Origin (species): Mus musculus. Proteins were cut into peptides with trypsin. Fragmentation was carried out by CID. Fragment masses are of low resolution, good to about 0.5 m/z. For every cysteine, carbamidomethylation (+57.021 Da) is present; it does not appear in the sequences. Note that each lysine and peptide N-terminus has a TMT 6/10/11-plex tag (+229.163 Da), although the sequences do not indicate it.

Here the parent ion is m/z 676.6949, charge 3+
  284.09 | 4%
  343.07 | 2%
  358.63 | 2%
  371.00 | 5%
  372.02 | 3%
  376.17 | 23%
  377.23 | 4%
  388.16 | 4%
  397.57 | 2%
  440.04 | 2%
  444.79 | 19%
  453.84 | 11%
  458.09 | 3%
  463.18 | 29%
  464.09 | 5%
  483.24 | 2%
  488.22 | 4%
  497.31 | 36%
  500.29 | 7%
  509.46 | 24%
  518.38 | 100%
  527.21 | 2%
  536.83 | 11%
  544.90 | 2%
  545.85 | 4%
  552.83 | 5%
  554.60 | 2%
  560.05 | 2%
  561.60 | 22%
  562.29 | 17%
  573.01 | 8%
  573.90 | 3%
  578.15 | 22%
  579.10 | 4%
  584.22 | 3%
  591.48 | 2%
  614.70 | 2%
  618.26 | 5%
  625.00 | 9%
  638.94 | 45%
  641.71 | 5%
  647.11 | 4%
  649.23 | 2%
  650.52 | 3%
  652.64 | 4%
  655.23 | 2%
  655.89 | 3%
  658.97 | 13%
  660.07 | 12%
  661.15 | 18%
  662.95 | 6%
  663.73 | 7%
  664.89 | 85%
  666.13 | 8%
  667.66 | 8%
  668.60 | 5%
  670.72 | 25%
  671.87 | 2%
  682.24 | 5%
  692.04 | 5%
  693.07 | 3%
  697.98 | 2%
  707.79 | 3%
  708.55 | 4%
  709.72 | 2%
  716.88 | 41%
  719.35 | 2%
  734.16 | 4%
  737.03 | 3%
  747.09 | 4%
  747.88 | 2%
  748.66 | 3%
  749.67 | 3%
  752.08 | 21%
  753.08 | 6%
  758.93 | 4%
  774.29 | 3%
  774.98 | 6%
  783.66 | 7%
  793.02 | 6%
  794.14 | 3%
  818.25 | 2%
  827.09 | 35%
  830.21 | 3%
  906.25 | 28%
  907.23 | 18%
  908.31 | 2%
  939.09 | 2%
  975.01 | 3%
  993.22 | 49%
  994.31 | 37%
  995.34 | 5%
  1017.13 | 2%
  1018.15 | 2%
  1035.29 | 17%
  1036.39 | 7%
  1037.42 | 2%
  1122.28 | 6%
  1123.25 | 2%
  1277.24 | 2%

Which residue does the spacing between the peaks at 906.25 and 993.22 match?
The gap comes to 86.97. The residue that fits is serine (S), residue mass 87.03.

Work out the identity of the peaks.
376.17 y1 +K | 463.18 y2 +S | 578.15 y3 +D | 664.89 y4 +S | 752.08 y5 +S | 1035.29 y7 +PW | 518.38 y7^2+ | 1122.28 y8 +S | 561.60 y8^2+ | 618.26 y9^2+ +L | 692.04 b4 | 906.25 b6 +TL | 453.84 b6^2+ | 993.22 b7 +S | 497.31 b7^2+ | 638.94 b9^2+ +PW | 827.09 b13^2+ | 560.05 y3-H2O | 647.11 y4-H2O | 734.16 y5-H2O | 536.83 b8-H2O^2+ | 716.88 b11-H2O^2+ | 509.46 y7-H2O^2+ or y7-NH3^2+ | 670.72 p-H2O^3+ | 377.23 y1 isotope | 464.09 y2 isotope | 579.10 y3 isotope | 753.08 y5 isotope | 907.23 b6 isotope | 994.31 b7 isotope | 1036.39 y7 isotope | 1123.25 y8 isotope

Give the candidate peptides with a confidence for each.
* FTDVTLSPWSSDSK, secure, 99%